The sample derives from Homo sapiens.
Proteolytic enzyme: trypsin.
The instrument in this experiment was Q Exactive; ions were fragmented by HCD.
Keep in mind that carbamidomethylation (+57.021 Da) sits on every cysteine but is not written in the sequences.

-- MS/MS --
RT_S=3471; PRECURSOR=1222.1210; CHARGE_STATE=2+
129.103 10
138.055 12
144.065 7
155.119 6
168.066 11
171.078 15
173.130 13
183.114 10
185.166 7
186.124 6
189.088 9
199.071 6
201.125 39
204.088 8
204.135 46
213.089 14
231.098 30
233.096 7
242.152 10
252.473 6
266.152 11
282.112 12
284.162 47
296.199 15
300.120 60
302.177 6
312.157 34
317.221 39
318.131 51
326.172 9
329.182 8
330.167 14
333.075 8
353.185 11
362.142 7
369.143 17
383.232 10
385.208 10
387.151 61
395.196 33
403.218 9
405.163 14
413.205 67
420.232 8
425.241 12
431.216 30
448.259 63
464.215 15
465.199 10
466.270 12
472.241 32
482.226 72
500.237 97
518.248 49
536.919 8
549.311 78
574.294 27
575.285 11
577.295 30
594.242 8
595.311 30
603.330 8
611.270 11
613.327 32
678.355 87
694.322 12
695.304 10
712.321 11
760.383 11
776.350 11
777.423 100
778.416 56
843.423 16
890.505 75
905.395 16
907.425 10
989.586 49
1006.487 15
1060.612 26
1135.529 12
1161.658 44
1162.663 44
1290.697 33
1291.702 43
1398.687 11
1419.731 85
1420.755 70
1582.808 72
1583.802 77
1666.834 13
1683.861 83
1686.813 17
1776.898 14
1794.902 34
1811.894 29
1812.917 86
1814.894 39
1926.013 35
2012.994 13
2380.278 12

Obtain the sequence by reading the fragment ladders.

The precursor ion at m/z 1222.1210 carries charge 2+, so its neutral mass is 2442.227 Da.

y series, read from the C-terminus, beginning at water plus a proton (19.018):
y2 204.135: +185.117 = possibly G + K (order not shown)
y3 317.221: +113.086 = L/I
y4 448.259: +131.038 = M
y5 549.311: +101.052 = T
y6 678.355: +129.044 = E
y7 777.423: +99.068 = V
y8 890.505: +113.082 = L/I
y9 989.586: +99.081 = V
y10 1060.612: +71.026 = A
y11 1161.658: +101.046 = T
y12 1290.697: +129.039 = E
y13 1419.731: +129.034 = E
y14 1582.808: +163.077 = Y
y15 1683.861: +101.053 = T
y16 1812.917: +129.056 = a mass that would fit E
y17 1926.013: +113.096 = L/I
The last y ion falls 517.22 short of MH+, which corresponds to unidentified residues

Series: b; read from: N-terminus; start: a proton (1.007):
b2 201.125: +200.118 = possibly L/I + S, or T + V (order not shown)
b3 302.177: +101.052 = T
b4 431.216: +129.039 = E
b5 518.248: +87.032 = S
b7 760.383: +242.135 = possibly E + L/I, or K + N (order not shown)
b? 1666.834: +906.451 = unidentified residues

Sequence with mass gaps: [200.118]TESL[129.056]TYEETAVLVETML[185.117]. Mass does not tell L from I, so L stands for either.

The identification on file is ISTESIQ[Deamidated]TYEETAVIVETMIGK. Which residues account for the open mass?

IS accounts for the 200.118 gap (calc. 200.116).
Q[Deamidated] accounts for the 129.056 gap (calc. 129.043).
GK accounts for the 185.117 gap (calc. 185.116).
The whole peptide comes to 2442.209 Da, against 2442.227 measured.

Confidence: 0.98
Explained peaks: y7 777.423; b5-H2O 500.237; y6 678.355; y16 1812.917; y13 1419.731; y15 1683.861; y5 549.311; y14 iso1 1583.802; y8 890.505; y14 1582.808; b4-H2O 413.205; y4 448.259; STE-H2O internal 300.120; STE internal 318.131; b5 518.248; y9 989.586; b3-H2O 284.162; y2 204.135; y11 iso1 1162.663; y11 1161.658; y12 iso1 1291.702; y3 317.221; b2 201.125; y17 1926.013; ESI-H2O internal 312.157; y16-H2O 1794.902; y12 1290.697; b6-H2O 613.327; b4 431.216; TE internal 231.098; y10 1060.612; b8-H2O 843.423; ST-H2O internal 171.078; b9-H2O 1006.487; TE-H2O internal 213.089; STES internal 405.163; ESI internal 330.167; y18 2012.994; a2 173.130; b15 1666.834; b10-H2O 1135.529; b7 760.383; b2-H2O 183.114; y1-H2O 129.103; ST internal 189.088; a4 403.218; TM internal 233.096; ETM internal 362.142; y2-H2O 186.124; b3 302.177